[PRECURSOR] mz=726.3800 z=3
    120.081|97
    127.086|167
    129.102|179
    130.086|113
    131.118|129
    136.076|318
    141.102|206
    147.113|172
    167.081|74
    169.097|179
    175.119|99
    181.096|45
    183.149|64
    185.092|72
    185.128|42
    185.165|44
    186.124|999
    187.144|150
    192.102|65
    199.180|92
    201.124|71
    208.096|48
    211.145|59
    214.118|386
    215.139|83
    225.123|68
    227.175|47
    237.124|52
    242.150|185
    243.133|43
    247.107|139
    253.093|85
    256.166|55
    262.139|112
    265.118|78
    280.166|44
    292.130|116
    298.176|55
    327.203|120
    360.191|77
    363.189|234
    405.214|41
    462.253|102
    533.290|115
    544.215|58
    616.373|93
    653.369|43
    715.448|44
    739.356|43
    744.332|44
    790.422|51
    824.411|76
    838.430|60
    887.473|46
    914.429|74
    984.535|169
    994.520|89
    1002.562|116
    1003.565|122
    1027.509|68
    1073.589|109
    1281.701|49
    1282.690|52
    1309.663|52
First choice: NVIISGFHDSIGIYQAVTDK - secure, 99%
Modifications: none; Mass error: +0.8 ppm; Backbone bonds with an ion: 10 of 19; Protein match: Molybdenum transport ATP-binding protein (Photorepair protein) (modF, B4EST1); Residues: 357-376; Organism: Proteus mirabilis; Order taken from the database: N1-V2, I4-H8, D9-I11, G12-I13, Y14-Q15
Fragment matches: 120.081 [imm(F)], 129.102 [y1-H2O], 130.086 [y1-NH3], 136.076 [imm(Y)], 147.113 [y1], 186.124 [a2], 199.180 [internal-II-CO], 201.124 [internal-IS], 214.118 [b2], 227.175 [internal-II], 253.093 [internal-HD], 262.139 [y2], 292.130 [internal-YQ], 327.203 [b3], 363.189 [y3], 405.214 [internal-IYQ], 462.253 [y4], 533.290 [y5], 824.411 [y7], 994.520 [y9], 1309.663 [y12]
Probably co-isolated: LQLENSPLPSLPPHYMLVK (3+, m/z 726.07): 242.150 [b2], 653.369 [y5], 790.422 [y6], 984.535 [y8], 1281.701 [y11]

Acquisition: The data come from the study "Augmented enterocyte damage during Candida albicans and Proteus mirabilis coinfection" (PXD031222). Species in the dataset: Candida albicans and Proteus mirabilis HI4320. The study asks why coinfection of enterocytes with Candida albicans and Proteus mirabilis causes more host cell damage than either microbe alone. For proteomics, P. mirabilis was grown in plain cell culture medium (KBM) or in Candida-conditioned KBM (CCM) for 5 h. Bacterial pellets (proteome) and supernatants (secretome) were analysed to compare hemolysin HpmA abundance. Sample conditions: strain: HI4320; medium: KBM cell culture medium; treatment: none (unconditioned medium); time: 5 h. Digested with trypsin. Mass spectrometer used: Q Exactive HF.